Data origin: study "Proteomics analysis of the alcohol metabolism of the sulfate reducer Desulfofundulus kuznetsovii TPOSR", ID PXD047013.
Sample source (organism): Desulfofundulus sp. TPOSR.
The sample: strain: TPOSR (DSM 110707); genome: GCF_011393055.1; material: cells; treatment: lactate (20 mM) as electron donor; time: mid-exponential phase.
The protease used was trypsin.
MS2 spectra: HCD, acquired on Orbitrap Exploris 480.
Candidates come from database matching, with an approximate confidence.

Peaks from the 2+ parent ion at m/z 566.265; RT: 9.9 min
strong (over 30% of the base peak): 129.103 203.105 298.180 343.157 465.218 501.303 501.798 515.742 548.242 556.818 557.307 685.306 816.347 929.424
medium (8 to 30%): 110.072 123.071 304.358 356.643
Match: TTLMHNDSGR (99%)
Modified residues: none
Intensity explained: 56%
Backbone bonds with an ion: 5 of 9
Stretches of unproven order: N6-R10
Labelled peaks: 548.242 -> y5 | 685.306 -> y6 | 343.157 -> y6++ | 816.347 -> y7 | 929.424 -> y8 | 465.218 -> y8++ | 515.742 -> y9++ | 203.105 -> b2 | 298.180 -> b3-H2O | 110.072 -> immonium H